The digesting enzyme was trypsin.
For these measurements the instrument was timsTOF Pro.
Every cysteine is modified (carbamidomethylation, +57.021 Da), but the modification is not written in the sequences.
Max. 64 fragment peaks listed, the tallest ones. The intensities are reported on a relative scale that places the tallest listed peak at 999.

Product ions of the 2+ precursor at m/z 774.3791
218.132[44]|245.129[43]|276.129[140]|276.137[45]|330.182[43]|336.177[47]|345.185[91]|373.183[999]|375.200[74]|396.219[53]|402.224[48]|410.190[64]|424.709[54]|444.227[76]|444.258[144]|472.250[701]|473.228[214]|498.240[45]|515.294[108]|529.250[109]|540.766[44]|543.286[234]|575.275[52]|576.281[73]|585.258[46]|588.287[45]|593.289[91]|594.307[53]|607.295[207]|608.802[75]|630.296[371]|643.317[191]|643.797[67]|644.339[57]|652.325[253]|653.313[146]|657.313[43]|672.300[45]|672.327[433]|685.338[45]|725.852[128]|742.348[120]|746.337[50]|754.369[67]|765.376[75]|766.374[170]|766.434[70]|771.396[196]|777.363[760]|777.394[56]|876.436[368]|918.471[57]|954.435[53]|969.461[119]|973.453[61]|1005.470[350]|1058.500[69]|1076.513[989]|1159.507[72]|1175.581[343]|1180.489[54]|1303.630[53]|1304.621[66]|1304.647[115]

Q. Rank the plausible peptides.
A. PFQVAEVFTGHMGK
How sure: 99%
Other candidates: n/a

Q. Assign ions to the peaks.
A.
* 529.25 = y5
* 630.30 = y6
* 777.36 = y7
* 876.44 = y8
* 1005.47 = y9
* 1076.51 = y10
* 1175.58 = y11
* 588.29 = y11 2+
* 1303.63 = y12
* 652.33 = y12 2+
* 725.85 = y13 2+
* 245.13 = b2
* 373.18 = b3
* 472.25 = b4
* 543.29 = b5
* 672.33 = b6
* 771.40 = b7
* 918.47 = b8
* 607.30 = b11 2+
* 1058.50 = y10-H2O
* 643.32 = y12-H2O 2+
* 754.37 = b7-NH3
* 345.19 = a3
* 444.26 = a4
* 515.29 = a5
* 765.38 = p-H2O 2+
* 276.13 = internal-FQ
* 375.20 = internal-FQV

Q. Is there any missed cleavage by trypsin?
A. No missed cleavages.

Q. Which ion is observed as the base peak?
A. The m/z 373.183 peak is b3, meaning the first 3 residues (PFQ), charge 1+.